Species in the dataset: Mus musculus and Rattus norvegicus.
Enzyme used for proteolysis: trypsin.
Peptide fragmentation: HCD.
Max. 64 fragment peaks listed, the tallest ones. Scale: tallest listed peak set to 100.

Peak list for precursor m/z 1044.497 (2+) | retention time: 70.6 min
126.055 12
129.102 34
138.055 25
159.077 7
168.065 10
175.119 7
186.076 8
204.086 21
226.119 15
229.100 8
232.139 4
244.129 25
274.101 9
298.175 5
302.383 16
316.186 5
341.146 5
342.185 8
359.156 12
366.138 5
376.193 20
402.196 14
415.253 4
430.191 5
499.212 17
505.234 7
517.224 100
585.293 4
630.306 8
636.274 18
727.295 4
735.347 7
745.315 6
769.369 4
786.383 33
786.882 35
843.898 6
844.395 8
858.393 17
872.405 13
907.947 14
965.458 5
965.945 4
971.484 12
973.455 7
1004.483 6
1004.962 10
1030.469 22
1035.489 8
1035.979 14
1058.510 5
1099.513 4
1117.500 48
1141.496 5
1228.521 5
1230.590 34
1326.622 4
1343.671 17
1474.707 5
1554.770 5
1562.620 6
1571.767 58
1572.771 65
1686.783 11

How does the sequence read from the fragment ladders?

Precursor: m/z 1044.497; charge: 2+; neutral mass: 2086.979 Da.

y fragments, read from the C-terminus, starting with one water and one proton (19.018):
y1 175.119: +156.101 = R
y2 232.139: +57.020 = G
y4 376.193: +144.054 = maybe G + S; order not shown
y5 505.234: +129.041 = E
y6 636.274: +131.040 = M
y7 735.347: +99.073 = V
y8 872.405: +137.058 = H
y9 973.455: +101.050 = T
y10 1030.469: +57.014 = G
y11 1117.500: +87.031 = S
y12 1230.590: +113.090 = L/I
y13 1343.671: +113.081 = L/I
y14 1474.707: +131.036 = M
y15 1571.767: +97.060 = P
y16 1686.783: +115.016 = D
Final y -> MH+: 401.20 = an unassigned stretch

The b series is read from the N-terminus and starts from a proton (1.007):
b2 159.077: +158.070 = maybe A + S, or G + T; order not shown
b3 274.101: +115.024 = D
b4 402.196: +128.095 = K
b5 517.224: +115.028 = D
b7 745.315: +228.091 = maybe M + P, or N + N; order not shown
b8 858.393: +113.078 = L/I
b9 971.484: +113.091 = L/I
b10 1058.510: +87.026 = S

The steps fix (158.070 Da)DKDPMLLSGTHVME(144.054 Da)GR, where a mass stands for residues that they leave open. L = Leu or Ile.

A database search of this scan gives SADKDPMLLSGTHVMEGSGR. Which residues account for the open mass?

158.070 Da is SA, whose residues add up to 158.069.
144.054 Da is GS, whose residues add up to 144.053.
Its calculated mass is 2086.978 Da, and the precursor gives 2086.979.

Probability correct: 0.99
Marked peaks: b5 (517.22), y15 isotope (1572.77), y15 (1571.77), y11 (1117.50), y15++ isotope (786.88), y12 (1230.59), y15++ (786.38), internal-DK (244.13), y10 (1030.47), y4 (376.19), y6 (636.27), b5-H2O (499.21), b8 (858.39), y13 (1343.67), p-NH3++ (1035.98), b4 (402.20), y17++ (907.95), y8 (872.41), internal-DKD (359.16), b9 (971.48), y16 (1686.78), b3 (274.10), internal-PM (229.10), p-H2O++ (1035.49), internal-PML (342.19), y16++ isotope (844.40), y7 (735.35), y9 (973.46), y1 (175.12), y5 (505.23), b2 (159.08), y16++ (843.90), b7 (745.32), b10 (1058.51), y18++ (965.46), y14 (1474.71), internal-ADKD (430.19), y2 (232.14), b7-H2O (727.30), y18++ isotope (965.95)